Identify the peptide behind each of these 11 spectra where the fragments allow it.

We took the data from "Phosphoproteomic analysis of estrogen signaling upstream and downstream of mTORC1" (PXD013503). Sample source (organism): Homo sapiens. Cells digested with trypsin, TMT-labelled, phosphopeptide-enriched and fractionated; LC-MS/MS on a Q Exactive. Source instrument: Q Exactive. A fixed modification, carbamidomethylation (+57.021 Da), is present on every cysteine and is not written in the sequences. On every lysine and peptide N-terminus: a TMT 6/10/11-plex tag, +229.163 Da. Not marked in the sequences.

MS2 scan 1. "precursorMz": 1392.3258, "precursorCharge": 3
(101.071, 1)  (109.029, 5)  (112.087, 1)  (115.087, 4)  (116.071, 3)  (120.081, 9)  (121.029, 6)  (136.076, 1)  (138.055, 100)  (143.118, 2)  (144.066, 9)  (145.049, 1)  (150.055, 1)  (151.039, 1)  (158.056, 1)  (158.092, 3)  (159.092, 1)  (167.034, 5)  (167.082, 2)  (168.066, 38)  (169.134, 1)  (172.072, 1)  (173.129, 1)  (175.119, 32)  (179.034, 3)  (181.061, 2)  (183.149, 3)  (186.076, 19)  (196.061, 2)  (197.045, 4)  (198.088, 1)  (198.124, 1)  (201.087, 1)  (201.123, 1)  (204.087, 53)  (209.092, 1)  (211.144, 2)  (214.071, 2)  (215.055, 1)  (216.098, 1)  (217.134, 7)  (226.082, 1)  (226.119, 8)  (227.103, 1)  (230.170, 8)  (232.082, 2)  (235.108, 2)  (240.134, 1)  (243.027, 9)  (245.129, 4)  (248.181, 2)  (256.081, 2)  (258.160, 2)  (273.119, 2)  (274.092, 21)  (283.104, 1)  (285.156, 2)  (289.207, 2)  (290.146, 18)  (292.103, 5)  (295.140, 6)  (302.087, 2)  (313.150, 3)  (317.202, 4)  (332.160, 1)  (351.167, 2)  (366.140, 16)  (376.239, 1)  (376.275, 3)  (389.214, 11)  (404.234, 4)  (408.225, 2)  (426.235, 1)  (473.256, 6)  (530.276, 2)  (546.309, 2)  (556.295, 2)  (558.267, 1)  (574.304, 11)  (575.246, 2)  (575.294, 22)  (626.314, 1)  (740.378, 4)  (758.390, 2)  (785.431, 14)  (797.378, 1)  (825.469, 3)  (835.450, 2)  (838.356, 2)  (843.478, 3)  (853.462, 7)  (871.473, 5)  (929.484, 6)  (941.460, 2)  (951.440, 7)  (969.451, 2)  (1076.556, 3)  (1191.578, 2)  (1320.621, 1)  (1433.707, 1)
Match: unassigned
Neutral mass: 4173.956 Da

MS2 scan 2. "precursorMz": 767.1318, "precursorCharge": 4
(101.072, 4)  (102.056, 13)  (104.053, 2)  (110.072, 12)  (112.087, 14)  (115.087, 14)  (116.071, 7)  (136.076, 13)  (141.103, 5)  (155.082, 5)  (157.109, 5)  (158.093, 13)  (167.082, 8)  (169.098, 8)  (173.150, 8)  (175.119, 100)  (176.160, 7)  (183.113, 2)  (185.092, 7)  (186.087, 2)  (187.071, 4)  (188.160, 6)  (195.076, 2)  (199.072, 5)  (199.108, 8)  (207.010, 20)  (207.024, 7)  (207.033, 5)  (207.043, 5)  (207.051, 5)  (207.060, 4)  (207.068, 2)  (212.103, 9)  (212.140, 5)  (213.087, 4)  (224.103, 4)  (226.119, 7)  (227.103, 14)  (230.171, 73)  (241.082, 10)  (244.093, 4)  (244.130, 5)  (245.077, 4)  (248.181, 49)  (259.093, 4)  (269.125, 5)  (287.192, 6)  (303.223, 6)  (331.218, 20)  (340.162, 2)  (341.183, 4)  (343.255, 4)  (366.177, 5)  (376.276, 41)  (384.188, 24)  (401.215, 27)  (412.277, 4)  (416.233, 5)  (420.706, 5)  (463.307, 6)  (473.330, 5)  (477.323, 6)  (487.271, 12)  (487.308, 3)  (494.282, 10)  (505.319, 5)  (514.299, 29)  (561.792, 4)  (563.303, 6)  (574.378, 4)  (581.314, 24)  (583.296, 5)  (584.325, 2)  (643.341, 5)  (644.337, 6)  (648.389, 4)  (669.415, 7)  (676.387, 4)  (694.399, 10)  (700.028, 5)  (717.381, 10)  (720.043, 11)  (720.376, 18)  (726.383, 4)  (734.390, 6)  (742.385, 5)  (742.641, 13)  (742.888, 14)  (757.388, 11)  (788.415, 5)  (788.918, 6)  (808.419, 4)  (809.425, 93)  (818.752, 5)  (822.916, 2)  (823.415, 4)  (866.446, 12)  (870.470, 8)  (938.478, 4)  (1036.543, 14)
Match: TYSIDGPNASRPQSARPS(+79.97)INEIPER selected as M+1 0.85; alternatively TYSIDGPNASRPQS(+79.97)ARPSINEIPER selected as M+1 0.15
Localization is not certain.
PTMs: phosphorylation on S18 | Molecular formula: C124[13C]4H208N38[15N]O46P | Bond coverage: 13 of 24 | Taxon: Homo sapiens | Neutral mass: 3064.498 Da (M+1 peak) | Stretches of unproven order: P7-R16, P17-S18, P23-E24
Peak annotations (first sequence):
immonium Q	101.07
immonium E	102.06
immonium R-NH3	112.09
immonium Y	136.08
internal GP	155.08
y1-H2O	157.11
y1-NH3	158.09
y1	175.12
internal NA	186.09
internal PE-CO	199.11
internal PN	212.10
internal PQ	226.12
internal PE	227.10
cleaved tag	230.17
internal NE	244.09
internal GPN	269.13
a1	303.22
b1	331.22
internal GPNA	340.16
y3-NH3	384.19
y3	401.22
b2	494.28
y4	514.30
b3-H2O	563.30
b3	581.31
y5	643.34
b16+++	644.34
b4-H2O	676.39
b4	694.40
prec-H3PO4++++	742.39
prec-H3PO4++++ isotope	742.64
prec-H3PO4++++ 2nd isotope	742.89
y6	757.39
y14-H3PO4++	788.42
y14-H3PO4++ isotope	788.92
b5	809.43
b6	866.45
y7	870.47
y9-H3PO4	1036.54

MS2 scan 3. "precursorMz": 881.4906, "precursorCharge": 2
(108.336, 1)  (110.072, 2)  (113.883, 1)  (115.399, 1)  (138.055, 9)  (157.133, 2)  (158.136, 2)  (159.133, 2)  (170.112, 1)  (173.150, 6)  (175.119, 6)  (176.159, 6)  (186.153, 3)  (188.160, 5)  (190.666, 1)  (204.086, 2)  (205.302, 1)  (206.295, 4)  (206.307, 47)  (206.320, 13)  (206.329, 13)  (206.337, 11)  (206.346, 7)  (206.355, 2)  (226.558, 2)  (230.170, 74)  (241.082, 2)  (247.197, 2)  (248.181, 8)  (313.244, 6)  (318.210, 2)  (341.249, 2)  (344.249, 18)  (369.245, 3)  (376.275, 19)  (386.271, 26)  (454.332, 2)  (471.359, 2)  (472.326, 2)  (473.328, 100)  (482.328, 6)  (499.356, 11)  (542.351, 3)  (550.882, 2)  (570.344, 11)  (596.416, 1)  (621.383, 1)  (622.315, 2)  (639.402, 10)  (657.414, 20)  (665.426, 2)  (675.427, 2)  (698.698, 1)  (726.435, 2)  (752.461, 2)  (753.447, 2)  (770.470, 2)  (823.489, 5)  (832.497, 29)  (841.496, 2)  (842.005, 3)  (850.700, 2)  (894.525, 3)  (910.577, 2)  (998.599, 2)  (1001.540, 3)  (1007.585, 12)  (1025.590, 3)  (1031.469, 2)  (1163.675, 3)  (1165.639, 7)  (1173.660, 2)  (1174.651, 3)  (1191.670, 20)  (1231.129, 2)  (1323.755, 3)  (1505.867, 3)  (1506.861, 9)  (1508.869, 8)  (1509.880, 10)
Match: RLPSSPASPS(+79.97)PK 0.45; alternatively RLPSSPAS(+79.97)PSPK 0.45
Localization is not certain.
Taxon: Homo sapiens | Neutral mass: 1760.967 Da
Peak annotations (first sequence):
cleaved tag	230.17
y1	376.28
b1	386.27
a2	471.36
y2	473.33
b2-NH3	482.33
b2	499.36
y3-H3PO4	542.35
b3	596.42
y3-H2O	622.32
y4-H3PO4	639.40
b4-H2O	665.43
y5-H3PO4	726.44
b5-H2O	752.46
b5-NH3	753.45
b5	770.47
prec-H3PO4++	832.50
y7-H3PO4	894.53
b8-H2O	1007.59
b8	1025.59
y10-H3PO4	1165.64
b10-H3PO4	1191.67

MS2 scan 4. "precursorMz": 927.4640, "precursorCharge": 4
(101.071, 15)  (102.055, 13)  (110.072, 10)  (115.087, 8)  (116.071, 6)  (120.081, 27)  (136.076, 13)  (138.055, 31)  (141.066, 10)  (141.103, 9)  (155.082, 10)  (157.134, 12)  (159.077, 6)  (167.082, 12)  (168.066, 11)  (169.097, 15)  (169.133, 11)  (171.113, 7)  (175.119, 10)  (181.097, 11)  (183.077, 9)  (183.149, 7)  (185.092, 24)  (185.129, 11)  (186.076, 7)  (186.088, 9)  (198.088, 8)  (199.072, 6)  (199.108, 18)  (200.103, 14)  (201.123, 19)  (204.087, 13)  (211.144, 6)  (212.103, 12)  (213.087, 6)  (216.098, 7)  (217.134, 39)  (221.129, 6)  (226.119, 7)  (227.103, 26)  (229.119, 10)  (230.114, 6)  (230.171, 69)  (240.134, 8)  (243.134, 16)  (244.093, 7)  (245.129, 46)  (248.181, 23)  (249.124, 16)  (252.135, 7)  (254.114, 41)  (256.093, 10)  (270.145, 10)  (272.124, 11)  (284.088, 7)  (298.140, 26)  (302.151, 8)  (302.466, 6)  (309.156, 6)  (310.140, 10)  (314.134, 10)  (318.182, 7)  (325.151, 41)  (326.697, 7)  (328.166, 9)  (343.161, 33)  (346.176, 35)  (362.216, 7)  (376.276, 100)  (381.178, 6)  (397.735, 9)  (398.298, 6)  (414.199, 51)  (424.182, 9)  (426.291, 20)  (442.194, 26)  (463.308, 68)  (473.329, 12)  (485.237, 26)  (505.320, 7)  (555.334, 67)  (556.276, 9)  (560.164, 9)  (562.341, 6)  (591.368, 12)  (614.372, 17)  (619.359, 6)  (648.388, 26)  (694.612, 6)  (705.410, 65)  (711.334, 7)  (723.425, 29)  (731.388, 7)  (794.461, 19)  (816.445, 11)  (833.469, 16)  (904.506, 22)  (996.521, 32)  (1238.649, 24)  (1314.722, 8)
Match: unidentified
Neutral mass: 3705.827 Da

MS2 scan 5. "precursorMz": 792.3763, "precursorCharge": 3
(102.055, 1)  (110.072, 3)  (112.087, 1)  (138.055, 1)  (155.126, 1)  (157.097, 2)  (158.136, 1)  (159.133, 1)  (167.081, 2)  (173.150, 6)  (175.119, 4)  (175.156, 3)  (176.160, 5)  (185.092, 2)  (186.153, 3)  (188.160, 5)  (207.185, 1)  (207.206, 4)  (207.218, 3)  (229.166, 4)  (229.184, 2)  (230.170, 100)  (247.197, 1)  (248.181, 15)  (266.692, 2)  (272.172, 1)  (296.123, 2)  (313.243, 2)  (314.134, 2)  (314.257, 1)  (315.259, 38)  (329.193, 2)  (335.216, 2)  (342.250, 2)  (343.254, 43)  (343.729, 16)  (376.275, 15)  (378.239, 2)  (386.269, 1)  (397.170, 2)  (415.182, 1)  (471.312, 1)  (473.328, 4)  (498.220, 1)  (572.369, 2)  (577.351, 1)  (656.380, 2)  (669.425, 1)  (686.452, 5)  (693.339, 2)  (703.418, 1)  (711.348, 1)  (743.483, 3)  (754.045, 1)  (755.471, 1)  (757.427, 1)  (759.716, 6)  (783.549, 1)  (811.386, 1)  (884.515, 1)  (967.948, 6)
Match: IPSETTTCNCES(+79.97)PGRK 0.98
PTMs: phosphorylation on S12 | Molecular formula: C88[13C]8H162N25[15N]2O36PS2 | Bond coverage: 6 of 15 | Taxon: Homo sapiens | Neutral mass: 2374.107 Da | Stretches of unproven order: P2-E4, T6-S12, P13-G14
Peak annotations:
immonium E	102.06
immonium R-NH3	112.09
internal PS-CO	157.10
internal PS-H2O	167.08
internal PS	185.09
cleaved tag	230.17
y2++	266.69
internal PSE-H2O	296.12
internal PSE	314.13
a1	315.26
y4-NH3++	335.22
b1	343.25
y4++	343.73
y1	376.28
y5-H3PO4++	378.24
internal PSET	415.18
y3-NH3	572.37
b4	656.38
y4-NH3	669.43
y4	686.45
y5-H3PO4	755.47
b5	757.43
prec-H3PO4+++	759.72
y12-H3PO4++	811.39
y6-H3PO4	884.52
y15-H3PO4++	967.95

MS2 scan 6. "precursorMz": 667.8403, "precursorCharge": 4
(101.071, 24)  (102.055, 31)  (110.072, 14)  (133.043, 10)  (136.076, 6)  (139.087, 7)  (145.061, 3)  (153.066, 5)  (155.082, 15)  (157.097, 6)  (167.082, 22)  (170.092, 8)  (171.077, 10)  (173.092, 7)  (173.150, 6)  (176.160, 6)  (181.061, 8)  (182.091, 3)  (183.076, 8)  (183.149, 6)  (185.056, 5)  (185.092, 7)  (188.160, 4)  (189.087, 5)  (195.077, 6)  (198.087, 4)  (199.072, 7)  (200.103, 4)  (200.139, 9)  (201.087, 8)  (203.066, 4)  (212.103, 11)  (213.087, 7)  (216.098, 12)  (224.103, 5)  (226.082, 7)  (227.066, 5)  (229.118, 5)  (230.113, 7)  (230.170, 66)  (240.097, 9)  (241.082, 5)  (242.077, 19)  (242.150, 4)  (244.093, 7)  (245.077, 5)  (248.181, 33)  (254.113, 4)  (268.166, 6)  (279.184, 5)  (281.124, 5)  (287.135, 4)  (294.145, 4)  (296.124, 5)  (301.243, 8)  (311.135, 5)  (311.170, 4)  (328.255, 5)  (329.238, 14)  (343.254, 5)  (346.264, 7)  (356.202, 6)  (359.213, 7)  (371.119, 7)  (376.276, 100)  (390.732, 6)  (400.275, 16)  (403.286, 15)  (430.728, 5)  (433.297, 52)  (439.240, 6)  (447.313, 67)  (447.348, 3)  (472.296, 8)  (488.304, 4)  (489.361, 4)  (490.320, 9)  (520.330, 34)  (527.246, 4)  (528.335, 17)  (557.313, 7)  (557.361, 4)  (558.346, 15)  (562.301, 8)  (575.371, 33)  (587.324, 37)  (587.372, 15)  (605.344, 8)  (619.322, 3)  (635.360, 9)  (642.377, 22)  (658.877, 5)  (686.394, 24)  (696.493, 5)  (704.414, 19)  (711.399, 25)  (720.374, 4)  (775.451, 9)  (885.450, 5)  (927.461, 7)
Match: unassigned
Neutral mass: 2667.332 Da

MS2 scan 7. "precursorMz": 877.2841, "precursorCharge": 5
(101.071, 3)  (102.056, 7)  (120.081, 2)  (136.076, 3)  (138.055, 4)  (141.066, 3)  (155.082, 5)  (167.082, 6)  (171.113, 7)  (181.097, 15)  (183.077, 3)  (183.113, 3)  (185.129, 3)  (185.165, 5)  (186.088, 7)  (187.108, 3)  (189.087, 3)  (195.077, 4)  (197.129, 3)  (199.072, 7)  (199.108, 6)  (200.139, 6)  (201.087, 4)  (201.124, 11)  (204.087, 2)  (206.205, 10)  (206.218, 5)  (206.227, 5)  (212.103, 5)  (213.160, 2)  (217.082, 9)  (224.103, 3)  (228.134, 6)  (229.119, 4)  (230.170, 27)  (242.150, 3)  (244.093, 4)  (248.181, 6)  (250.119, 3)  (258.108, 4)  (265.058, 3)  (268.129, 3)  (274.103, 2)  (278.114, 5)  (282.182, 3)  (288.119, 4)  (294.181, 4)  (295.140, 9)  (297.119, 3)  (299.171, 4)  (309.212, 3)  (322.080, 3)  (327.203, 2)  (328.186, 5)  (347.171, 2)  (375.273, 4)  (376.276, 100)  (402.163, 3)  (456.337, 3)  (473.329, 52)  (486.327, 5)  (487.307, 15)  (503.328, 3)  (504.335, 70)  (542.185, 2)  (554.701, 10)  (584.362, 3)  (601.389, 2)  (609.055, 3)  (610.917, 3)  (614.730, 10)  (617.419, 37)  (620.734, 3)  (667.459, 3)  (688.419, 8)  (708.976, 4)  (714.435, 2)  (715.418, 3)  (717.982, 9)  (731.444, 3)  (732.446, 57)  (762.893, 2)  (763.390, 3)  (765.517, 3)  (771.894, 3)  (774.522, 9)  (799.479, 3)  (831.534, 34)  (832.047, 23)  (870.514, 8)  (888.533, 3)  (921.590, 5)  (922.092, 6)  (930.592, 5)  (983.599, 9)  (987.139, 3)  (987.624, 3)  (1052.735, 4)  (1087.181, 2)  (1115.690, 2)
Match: unidentified
Neutral mass: 4381.384 Da

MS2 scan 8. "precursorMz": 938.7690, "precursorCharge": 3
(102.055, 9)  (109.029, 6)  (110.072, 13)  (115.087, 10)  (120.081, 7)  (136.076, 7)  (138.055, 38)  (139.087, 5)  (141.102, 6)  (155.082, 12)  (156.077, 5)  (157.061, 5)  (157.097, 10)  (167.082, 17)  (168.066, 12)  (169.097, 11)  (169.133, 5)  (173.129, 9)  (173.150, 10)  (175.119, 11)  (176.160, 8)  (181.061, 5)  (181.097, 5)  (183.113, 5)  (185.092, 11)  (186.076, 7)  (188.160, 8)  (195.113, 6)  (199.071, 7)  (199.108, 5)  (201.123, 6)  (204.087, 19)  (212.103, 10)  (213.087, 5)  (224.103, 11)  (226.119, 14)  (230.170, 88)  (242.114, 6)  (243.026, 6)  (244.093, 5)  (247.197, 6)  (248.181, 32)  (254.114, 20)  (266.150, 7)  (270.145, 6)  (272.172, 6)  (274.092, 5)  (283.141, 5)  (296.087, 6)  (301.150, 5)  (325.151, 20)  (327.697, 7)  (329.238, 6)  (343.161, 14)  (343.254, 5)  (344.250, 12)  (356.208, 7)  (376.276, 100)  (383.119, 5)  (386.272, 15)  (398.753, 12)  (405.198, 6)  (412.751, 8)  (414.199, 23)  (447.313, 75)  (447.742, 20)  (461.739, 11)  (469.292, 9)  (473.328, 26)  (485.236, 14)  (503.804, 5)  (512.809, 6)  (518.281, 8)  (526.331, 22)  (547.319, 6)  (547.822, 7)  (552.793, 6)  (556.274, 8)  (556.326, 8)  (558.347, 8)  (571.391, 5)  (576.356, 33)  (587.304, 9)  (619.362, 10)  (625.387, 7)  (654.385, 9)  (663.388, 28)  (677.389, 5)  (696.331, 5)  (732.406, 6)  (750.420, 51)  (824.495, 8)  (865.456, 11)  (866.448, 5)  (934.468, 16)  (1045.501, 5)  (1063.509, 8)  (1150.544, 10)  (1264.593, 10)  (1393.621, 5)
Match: no peptide assigned
Neutral mass: 2813.285 Da

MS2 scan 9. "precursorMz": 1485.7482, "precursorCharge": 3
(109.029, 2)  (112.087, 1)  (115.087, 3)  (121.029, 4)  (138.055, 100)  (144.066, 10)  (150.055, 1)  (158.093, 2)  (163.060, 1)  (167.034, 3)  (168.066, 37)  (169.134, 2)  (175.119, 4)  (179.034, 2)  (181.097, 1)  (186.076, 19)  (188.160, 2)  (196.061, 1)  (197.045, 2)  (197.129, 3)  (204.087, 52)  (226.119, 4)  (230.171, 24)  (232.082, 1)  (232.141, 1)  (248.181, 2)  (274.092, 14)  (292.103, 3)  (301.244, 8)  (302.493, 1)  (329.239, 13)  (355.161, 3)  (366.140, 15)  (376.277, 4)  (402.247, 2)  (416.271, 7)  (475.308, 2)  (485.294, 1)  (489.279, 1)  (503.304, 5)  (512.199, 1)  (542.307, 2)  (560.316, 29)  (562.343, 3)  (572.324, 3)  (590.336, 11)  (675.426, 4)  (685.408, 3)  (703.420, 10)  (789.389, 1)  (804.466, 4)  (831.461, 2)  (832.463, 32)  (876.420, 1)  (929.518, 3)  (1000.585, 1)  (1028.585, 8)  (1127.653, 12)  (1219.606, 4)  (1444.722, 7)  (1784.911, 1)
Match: no confident match
Neutral mass: 4454.223 Da

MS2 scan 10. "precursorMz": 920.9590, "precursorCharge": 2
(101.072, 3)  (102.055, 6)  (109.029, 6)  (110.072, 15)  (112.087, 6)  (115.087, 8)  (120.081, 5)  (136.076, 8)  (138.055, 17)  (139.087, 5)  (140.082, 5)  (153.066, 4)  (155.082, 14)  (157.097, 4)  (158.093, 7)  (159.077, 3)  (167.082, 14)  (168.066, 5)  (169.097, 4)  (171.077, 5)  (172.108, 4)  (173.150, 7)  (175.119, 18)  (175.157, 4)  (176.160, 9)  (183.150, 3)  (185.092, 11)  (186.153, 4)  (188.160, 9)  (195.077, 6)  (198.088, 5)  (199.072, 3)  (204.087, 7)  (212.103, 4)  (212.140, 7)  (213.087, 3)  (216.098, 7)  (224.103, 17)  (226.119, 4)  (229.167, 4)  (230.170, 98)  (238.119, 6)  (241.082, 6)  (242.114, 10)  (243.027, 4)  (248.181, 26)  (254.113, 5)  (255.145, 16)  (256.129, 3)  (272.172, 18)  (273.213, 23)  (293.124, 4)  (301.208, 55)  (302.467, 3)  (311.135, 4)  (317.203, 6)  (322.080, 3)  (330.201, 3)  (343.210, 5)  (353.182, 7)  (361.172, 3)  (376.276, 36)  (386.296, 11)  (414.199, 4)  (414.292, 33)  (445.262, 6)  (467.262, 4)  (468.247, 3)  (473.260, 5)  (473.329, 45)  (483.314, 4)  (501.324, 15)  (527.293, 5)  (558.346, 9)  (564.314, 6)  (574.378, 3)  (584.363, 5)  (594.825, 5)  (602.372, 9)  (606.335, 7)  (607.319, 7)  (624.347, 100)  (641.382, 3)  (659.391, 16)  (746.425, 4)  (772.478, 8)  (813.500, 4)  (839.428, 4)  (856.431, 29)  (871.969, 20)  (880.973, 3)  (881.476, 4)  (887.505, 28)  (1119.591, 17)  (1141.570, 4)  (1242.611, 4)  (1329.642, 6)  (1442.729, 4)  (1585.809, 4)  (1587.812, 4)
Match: ALSTGLDYS(+79.97)PPSAPR 0.99
PTMs: phosphorylation on S9 | Molecular formula: C75[13C]4H127N19[15N]O28P | Bond coverage: 12 of 14 | Taxon: Homo sapiens | Neutral mass: 1839.903 Da | Stretches of unproven order: Y8-S9, P11-S12
Peak annotations:
immonium R-NH3	112.09
immonium Y	136.08
internal PS-CO	157.10
y1-NH3	158.09
internal TG	159.08
internal PS-H2O	167.08
internal AP	169.10
y1	175.12
internal PS	185.09
cleaved tag	230.17
internal PSA-H2O	238.12
y2-NH3	255.15
internal PSA	256.13
y2	272.17
a1	273.21
b1	301.21
y3	343.21
internal PPSA	353.18
a2	386.30
b2	414.29
a3	473.33
b3-H2O	483.31
b3	501.32
y5	527.29
a4	574.38
b4-H2O	584.36
b4	602.37
y6-H2O	606.34
y6-NH3	607.32
y6	624.35
b5-H2O	641.38
b5	659.39
b6	772.48
y8-H3PO4	856.43
prec-H3PO4++	871.97
b7	887.51
b9-H3PO4	1119.59
y11-H3PO4	1141.57
y12-H3PO4	1242.61
y13-H3PO4	1329.64
y14-H3PO4	1442.73

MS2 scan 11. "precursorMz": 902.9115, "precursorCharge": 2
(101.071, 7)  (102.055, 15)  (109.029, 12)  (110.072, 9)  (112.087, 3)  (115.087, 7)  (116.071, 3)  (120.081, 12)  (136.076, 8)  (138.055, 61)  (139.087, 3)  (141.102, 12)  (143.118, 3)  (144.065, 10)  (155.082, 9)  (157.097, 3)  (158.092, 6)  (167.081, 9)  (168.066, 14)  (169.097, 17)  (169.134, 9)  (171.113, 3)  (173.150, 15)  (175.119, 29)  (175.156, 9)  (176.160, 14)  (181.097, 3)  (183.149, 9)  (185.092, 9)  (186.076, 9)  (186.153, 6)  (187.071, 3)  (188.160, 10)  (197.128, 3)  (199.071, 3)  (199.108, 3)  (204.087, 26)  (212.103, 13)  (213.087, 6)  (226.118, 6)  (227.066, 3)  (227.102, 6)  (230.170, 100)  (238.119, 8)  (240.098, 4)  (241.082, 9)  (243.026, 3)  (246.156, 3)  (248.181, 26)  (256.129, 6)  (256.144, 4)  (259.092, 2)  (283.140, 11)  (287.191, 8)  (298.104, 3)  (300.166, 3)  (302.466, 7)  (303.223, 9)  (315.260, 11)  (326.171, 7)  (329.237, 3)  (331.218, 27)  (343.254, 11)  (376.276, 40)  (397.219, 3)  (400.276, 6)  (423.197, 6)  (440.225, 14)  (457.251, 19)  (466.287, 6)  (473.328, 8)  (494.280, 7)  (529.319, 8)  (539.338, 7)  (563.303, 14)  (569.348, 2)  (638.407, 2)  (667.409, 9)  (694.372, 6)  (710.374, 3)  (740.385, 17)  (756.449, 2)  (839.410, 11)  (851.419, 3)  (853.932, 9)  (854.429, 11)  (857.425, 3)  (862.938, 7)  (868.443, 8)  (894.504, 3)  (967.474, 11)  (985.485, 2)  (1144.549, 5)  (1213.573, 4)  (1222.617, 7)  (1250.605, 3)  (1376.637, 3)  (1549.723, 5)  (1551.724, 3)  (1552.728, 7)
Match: TYS(+79.97)FEQPWPNAR 0.99
PTMs: phosphorylation on S3 | Molecular formula: C77[13C]4H115N19[15N]O25P | Bond coverage: 8 of 11 | Taxon: Homo sapiens | Neutral mass: 1803.808 Da | Stretches of unproven order: F4-E5, P7-W8, P9-N10
Peak annotations:
immonium Q	101.07
immonium E	102.06
immonium R-NH3	112.09
immonium F	120.08
immonium Y	136.08
y1-NH3	158.09
y1	175.12
cleaved tag	230.17
y2	246.16
internal PNA	283.14
a1	303.22
b1	331.22
y4-NH3	440.23
y4	457.25
a2	466.29
b2	494.28
b3-H3PO4	563.30
b4-H3PO4	710.37
y6	740.39
b5-H3PO4	839.41
y7-NH3	851.42
prec-H3PO4++	853.93
prec-H3PO4++ isotope	854.43
y7	868.44
b6-H3PO4	967.47
y9	1144.55
y10-H3PO4	1213.57
b8-H3PO4	1250.61
y11-H3PO4	1376.64